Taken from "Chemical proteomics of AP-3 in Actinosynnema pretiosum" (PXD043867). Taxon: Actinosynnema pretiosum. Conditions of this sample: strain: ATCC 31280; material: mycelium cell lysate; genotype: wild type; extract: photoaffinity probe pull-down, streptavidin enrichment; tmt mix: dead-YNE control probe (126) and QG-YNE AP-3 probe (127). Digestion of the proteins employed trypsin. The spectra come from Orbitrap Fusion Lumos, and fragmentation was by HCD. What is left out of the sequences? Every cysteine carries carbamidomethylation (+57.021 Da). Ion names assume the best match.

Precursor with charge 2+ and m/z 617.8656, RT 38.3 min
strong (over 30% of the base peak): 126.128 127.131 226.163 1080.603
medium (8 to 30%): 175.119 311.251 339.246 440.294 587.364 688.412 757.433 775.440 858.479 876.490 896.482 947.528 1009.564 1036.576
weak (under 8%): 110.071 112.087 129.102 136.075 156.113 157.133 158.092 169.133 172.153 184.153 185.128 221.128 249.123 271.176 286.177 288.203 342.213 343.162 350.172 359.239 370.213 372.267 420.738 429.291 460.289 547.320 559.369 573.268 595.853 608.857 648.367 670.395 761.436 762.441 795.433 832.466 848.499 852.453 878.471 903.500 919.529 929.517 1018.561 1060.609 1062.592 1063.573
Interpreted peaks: [(112.087, "Imm-R-NH3"), (158.092, "y1-NH3+"), (175.119, "y1+"), (271.176, "y2-NH3+"), (286.177, "internal-TAL"), (288.203, "y2+"), (342.213, "y3-NH3+"), (350.172, "internal-TFT"), (359.239, "y3+"), (440.294, "b4+"), (460.289, "y4+"), (547.320, "y5+"), (587.364, "b5+"), (608.857, "parent-H2O++"), (648.367, "y6+"), (670.395, "b6-H2O+"), (688.412, "b6+"), (757.433, "b7-H2O+"), (775.440, "b7+"), (795.433, "y7+"), (858.479, "b8-H2O+"), (876.490, "b8+"), (878.471, "y8-H2O+"), (896.482, "y8+"), (919.529, "a9+"), (929.517, "b9-H2O+"), (947.528, "b9+"), (1009.564, "y9+"), (1060.609, "b10+")]
Plausible peptides: {"PKITFTSTALR": "90%"}
Mods: none
Formula: C56H95N15O16
Error: +6.9 ppm
Explained intensity: 34%
Cleavages seen: 9 of 10
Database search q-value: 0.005
Protein match: YceI family protein (KCV87_08645, A0AA45R5M6)
Taxon: Actinosynnema pretiosum
Precursor neutral mass: 1233.717 Da